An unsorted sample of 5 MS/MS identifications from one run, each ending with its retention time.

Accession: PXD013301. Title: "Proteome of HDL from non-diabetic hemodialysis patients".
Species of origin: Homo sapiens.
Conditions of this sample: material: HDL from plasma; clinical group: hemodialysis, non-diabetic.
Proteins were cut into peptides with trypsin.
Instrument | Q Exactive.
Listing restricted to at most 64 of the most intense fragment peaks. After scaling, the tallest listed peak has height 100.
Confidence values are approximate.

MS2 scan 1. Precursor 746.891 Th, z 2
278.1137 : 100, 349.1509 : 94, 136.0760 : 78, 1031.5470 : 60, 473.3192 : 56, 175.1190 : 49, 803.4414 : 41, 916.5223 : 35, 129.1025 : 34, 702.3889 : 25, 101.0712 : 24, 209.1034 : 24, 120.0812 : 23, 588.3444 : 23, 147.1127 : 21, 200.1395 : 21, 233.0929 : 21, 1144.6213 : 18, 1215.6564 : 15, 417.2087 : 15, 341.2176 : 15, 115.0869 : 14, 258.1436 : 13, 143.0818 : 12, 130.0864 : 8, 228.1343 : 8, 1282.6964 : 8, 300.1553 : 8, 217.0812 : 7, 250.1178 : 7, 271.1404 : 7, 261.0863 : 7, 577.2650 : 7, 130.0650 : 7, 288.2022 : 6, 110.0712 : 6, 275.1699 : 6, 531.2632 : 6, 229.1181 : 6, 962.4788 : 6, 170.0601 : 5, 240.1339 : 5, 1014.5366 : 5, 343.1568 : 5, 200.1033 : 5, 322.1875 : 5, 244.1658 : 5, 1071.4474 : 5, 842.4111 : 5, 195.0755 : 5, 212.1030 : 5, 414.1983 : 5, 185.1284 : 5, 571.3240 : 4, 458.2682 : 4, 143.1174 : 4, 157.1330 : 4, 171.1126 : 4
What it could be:
#1 YNALDLTNN(+0.98)GKLR [99%]
Labelled peaks:
136.0760 → imm(Y)
157.1330 → int. AL-CO
175.1190 → y1
185.1284 → int. AL
229.1181 → int. LD
250.1178 → a2
261.0863 → b2-NH3
278.1137 → b2
288.2022 → y2
300.1553 → int. ALD
349.1509 → b3
414.1983 → int. NALD
473.3192 → y4
571.3240 → y5-NH3
577.2650 → b5
588.3444 → y5
702.3889 → y6
803.4414 → y7
916.5223 → y8
1031.5470 → y9
1144.6213 → y10
1215.6564 → y11
Retention time: 29.6 min

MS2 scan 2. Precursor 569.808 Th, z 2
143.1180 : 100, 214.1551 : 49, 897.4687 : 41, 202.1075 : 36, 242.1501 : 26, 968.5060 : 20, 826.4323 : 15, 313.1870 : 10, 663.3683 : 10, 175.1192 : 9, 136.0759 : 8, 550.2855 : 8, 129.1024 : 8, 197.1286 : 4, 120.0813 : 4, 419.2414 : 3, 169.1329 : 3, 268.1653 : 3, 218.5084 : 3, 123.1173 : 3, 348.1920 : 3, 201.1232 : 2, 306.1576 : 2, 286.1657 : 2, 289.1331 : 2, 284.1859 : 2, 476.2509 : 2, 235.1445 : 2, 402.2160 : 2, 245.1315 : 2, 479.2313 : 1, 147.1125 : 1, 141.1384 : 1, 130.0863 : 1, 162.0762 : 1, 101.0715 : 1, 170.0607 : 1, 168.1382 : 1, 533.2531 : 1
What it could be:
#1 (+57.02)-LAAYLMLMR [90%]
Labelled peaks:
136.0759 → imm(Y)
143.1180 → a1
175.1192 → y1
214.1551 → a2
242.1501 → b2
245.1315 → int. LM
289.1331 → y2-NH3
306.1576 → y2
313.1870 → b3
348.1920 → int. AYL
402.2160 → y3-NH3
419.2414 → y3
476.2509 → b4
479.2313 → int. AYLM
533.2531 → y4-NH3
550.2855 → y4
663.3683 → y5
826.4323 → y6
897.4687 → y7
968.5060 → y8
Retention time: 43.1 min

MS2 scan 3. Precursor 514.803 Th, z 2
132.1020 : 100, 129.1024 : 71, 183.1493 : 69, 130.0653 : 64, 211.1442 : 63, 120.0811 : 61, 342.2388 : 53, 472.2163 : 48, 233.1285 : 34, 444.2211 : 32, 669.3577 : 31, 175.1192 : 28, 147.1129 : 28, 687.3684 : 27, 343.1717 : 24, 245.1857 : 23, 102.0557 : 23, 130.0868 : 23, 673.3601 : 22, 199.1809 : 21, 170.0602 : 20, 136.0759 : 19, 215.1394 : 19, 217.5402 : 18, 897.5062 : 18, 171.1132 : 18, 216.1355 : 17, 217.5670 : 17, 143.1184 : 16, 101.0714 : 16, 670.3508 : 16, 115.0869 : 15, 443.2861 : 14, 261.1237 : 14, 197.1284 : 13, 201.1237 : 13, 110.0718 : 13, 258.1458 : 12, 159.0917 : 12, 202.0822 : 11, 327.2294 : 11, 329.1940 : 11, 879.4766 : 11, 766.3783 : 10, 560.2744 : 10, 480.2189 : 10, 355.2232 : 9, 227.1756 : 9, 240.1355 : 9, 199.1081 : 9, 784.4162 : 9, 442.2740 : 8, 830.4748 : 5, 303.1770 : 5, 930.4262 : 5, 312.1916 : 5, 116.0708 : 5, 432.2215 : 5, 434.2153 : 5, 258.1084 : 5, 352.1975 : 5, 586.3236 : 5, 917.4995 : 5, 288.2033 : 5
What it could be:
#1 SKEQLTPLI [98%]
Labelled peaks:
101.0714 → imm(Q)
102.0557 → imm(E)
132.1020 → y1
199.1081 → b2-NH3
216.1355 → b2
227.1756 → y2-H2O
245.1857 → y2
312.1916 → int. LTP
342.2388 → y3
443.2861 → y4
586.3236 → b5
669.3577 → b6-H2O
687.3684 → b6
784.4162 → b7
897.5062 → b8
Retention time: 32.6 min

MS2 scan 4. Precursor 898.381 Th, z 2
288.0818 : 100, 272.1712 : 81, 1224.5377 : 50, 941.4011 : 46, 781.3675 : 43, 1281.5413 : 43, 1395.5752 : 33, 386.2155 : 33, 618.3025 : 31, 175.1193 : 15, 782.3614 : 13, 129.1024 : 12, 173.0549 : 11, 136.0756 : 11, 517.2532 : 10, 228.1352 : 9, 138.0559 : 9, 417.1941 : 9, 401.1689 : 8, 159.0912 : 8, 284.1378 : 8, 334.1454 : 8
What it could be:
#1 DGDINGPWC(+57.02)YTMNPR [99%]
Labelled peaks:
136.0756 → imm(Y)
159.0912 → imm(W)
173.0549 → b2
175.1193 → y1
228.1352 → int. IN
272.1712 → y2
284.1378 → int. PW
288.0818 → b3
386.2155 → y3
401.1689 → b4
517.2532 → y4
618.3025 → y5
781.3675 → y6
941.4011 → y7
1224.5377 → y9
1281.5413 → y10
1395.5752 → y11
Retention time: 39.3 min

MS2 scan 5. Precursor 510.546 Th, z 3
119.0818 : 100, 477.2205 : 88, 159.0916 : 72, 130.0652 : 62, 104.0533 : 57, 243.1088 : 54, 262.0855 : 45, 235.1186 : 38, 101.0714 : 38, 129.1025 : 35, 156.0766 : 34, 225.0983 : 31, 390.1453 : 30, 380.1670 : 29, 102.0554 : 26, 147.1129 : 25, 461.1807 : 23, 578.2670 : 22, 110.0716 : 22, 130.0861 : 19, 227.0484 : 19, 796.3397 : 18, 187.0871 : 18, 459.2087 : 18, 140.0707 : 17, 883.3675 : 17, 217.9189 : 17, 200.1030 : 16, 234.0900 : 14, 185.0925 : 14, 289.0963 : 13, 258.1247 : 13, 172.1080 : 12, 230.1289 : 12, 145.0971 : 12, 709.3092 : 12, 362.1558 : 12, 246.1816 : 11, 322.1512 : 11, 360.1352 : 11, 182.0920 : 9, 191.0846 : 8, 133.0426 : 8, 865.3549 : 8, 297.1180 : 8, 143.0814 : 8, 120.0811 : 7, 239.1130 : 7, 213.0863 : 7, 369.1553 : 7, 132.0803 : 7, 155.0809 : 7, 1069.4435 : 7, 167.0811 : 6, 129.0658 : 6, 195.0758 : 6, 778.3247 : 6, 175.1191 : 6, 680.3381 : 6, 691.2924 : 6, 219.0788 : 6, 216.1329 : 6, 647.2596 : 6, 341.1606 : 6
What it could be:
#1 TC(+57.02)QAWSSMTPHSH [99%]
Labelled peaks:
101.0714 → imm(Q)
104.0533 → imm(M)
110.0716 → imm(H)
133.0426 → imm(C(cam))
156.0766 → y1
159.0916 → imm(W)
172.1080 → int. QA-CO
191.0846 → int. SM-CO
200.1030 → int. QA
219.0788 → int. SM
225.0983 → y2-H2O
230.1289 → int. AW-CO
234.0900 → a2
235.1186 → int. PH
239.1130 → y4++
243.1088 → y2
258.1247 → int. AW
262.0855 → b2
289.0963 → int. C(+57.02)Q
322.1512 → int. PHS
360.1352 → int. C(+57.02)QA
362.1558 → y3-H2O
380.1670 → y3
390.1453 → b3
459.2087 → y4-H2O
461.1807 → b4
477.2205 → y4
578.2670 → y5
647.2596 → b5
691.2924 → y6-H2O
709.3092 → y6
778.3247 → y7-H2O
796.3397 → y7
865.3549 → y8-H2O
883.3675 → y8
1069.4435 → y9
Retention time: 23.9 min